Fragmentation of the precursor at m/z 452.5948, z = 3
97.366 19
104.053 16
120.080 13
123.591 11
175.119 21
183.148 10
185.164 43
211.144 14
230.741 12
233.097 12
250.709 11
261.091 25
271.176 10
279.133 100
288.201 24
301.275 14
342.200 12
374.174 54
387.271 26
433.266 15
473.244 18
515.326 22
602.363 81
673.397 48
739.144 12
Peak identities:
175.12 y1 +R
288.20 y2 +L
387.27 y3 +V
515.33 y4 +Q
602.36 y5 +S
673.40 y6 +A
261.09 b2 +ME
374.17 b3 +L
473.24 b4 +V
271.18 y2-NH3
433.27 y8-H2O 2+
233.10 a2
183.15 int PL-CO
211.14 int PL
342.20 int ELV
104.05 imm M
Matches:
1. MELVPLASQVLR (0.99)
Share of listed intensity explained: 64% | Bond coverage: 9 of 11 | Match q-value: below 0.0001 | Protein: Ppx/GppA phosphatase (Pden_1303, A1B1L4) | Residues: 282-293 | Organism: Paracoccus denitrificans | Residues the ladder does not order: M1-E2, P5-L6

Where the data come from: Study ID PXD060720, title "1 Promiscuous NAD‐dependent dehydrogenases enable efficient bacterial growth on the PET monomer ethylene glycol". The sample was sourced from Paracoccus denitrificans SD1. enzyme=trypsin. The peptide ions were fragmented by HCD; the mass spectrometer was Orbitrap Exploris 480.